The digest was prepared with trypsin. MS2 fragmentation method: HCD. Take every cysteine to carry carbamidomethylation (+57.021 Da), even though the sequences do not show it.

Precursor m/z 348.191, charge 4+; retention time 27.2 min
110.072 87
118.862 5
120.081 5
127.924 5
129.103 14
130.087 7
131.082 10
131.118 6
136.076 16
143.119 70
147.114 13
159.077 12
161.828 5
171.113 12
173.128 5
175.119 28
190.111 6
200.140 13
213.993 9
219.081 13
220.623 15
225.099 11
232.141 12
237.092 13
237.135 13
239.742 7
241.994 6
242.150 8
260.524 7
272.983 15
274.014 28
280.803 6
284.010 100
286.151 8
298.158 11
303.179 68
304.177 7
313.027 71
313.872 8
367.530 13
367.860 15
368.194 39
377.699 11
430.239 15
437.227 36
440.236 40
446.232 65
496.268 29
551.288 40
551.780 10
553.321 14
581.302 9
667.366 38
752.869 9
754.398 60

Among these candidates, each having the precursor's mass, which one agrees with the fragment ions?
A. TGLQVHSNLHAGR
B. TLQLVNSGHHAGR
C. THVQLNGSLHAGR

TGLQVHSNLHAGR, listed as A. b and y ions with a match: 12 for A, 6 for B and 7 for C.

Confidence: 0.99
Assignments: 110.072 (immonium H), 131.082 (a2), 143.119 (internal GL-CO), 159.077 (b2), 171.113 (internal GL), 175.119 (y1), 220.623 (y4²⁺), 225.099 (internal HS), 232.141 (y2), 237.135 (internal VH), 242.150 (internal LQ), 286.151 (y3-NH3), 303.179 (y3), 377.699 (y7²⁺), 430.239 (y12³⁺), 437.227 (y8-H2O²⁺), 440.236 (y4), 446.232 (y8²⁺), 551.288 (y10-NH3²⁺), 553.321 (y5), 667.366 (y6), 754.398 (y7)